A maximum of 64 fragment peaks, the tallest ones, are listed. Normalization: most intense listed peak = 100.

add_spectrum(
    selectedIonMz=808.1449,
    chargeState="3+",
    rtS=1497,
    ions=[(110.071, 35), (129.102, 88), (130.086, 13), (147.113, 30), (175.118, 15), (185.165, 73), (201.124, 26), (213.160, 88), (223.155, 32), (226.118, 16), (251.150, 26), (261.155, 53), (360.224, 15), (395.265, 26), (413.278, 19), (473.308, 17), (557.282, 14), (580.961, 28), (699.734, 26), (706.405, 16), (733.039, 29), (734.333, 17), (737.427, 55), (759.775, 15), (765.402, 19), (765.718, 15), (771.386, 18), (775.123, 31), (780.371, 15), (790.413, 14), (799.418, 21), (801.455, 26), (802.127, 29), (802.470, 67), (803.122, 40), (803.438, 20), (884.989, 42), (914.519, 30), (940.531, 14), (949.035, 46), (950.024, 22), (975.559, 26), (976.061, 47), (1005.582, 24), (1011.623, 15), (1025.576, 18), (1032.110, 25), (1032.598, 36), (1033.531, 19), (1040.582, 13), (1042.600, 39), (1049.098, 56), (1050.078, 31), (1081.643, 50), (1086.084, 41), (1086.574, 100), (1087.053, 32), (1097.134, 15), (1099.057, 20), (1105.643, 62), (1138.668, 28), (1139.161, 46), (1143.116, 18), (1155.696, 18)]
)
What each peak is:
y1 147.113
y2 261.155
y3 360.224
y4 473.308
y7 801.455
y9 1042.600
y10 1155.696
y12^2+ 706.405
y15^2+ 884.989
y16^2+ 949.035
y17^2+ 1005.582
y18^2+ 1049.098
y18^3+ 699.734
y19^2+ 1105.643
y19^3+ 737.427
y20^3+ 775.123
b2 213.160
b4 413.278
b9 1011.623
b17^2+ 975.559
b18^2+ 1032.110
b19^2+ 1081.643
b20^2+ 1138.668
y1-18 129.102
y1-17 130.086
y9-17 1025.576
y16-17^2+ 940.531
y18-17^2+ 1040.582
y19-17^2+ 1097.134
b4-18 395.265
a2 185.165
prec-18^3+ 802.127
prec-17^3+ 802.470
int LS 201.124
b17^2+ isotope 976.061
b20^2+ isotope 1139.161
Top candidate: VLLSLKNKDQQIQLGRDIVNK
ID confidence: very strong, 99%
Alternative assignments: none
Molecular formula: C106H188N32O32 | Theoretical neutral mass: 2421.4067 Da | Matched intensity: 63% | Bonds covered: 14 of 20 | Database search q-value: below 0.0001 | Source protein: ParB-like partition protein (Amuc_0133, B2ULT3) | Residues: 191-211 | Taxon: Akkermansia muciniphila | Stretches of unproven order: N7-D9, Q13-L14, G15-D17

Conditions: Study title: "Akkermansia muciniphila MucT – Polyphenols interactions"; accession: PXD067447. Sample from Akkermansia muciniphila ATCC BAA-835. Sample details: strain: MucT (ATCC BAA-835); material: cells; medium: basal medium; treatment: vehicle control; time: 21 h. The proteins underwent trypsin digestion. Acquisition details: instrument Orbitrap Exploris 480, fragmentation HCD.